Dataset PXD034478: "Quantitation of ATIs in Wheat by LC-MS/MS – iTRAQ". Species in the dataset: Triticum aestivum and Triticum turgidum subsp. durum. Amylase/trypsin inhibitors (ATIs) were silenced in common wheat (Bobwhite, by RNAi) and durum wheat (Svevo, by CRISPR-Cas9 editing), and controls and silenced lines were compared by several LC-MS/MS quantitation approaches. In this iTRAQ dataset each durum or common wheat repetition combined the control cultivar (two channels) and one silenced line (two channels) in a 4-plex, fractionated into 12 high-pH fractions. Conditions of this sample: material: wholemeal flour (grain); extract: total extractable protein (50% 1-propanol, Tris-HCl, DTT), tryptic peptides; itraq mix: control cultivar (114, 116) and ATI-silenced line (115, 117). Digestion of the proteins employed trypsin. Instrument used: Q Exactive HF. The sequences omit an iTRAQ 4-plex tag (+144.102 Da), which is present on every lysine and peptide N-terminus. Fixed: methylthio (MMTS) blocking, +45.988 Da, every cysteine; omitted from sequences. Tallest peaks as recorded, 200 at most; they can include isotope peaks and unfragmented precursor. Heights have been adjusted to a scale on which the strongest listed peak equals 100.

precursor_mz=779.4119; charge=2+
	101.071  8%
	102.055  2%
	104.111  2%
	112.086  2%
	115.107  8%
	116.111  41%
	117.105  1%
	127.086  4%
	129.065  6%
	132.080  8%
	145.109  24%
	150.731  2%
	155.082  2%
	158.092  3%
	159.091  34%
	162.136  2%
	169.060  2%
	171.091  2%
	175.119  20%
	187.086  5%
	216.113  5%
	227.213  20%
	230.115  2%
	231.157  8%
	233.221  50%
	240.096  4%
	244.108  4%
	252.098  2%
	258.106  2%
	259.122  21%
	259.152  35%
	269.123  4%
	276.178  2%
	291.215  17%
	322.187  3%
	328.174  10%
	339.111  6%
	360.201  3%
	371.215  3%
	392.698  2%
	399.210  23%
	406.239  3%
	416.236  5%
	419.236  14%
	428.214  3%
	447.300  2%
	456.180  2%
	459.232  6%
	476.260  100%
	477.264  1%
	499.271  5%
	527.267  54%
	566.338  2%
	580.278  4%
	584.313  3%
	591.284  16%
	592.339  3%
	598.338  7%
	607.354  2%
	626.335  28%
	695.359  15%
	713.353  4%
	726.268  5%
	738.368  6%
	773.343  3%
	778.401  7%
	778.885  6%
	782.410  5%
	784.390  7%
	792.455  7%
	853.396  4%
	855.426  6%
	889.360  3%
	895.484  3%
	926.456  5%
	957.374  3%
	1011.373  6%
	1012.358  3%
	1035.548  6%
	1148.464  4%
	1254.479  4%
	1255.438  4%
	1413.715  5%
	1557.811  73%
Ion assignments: 291.215 -> y1 +K | 406.239 -> y2 +D | 592.339 -> y4 +SV | 792.455 -> y6 +SI | 1035.548 -> y8 +GW | 259.152 -> b1 +N | 360.201 -> b2 +T | 580.278 -> b4 +YG | 853.396 -> b6 +WS | 231.157 -> a1 | 1557.811 -> prec | 159.091 -> Imm-W | 145.109 -> whole tag | 115.107 -> tag reporter | 116.111 -> tag reporter | 117.105 -> tag reporter
Proposed sequence: NTYGWSISVDK
Estimated confidence: 0.99
Modified residues: only the fixed ones
Formula: C65[13C]6H108N16[15N]2O21
Calculated mass: 1556.8078 Da
Intensity explained: 31%
Bond coverage: 9 of 10
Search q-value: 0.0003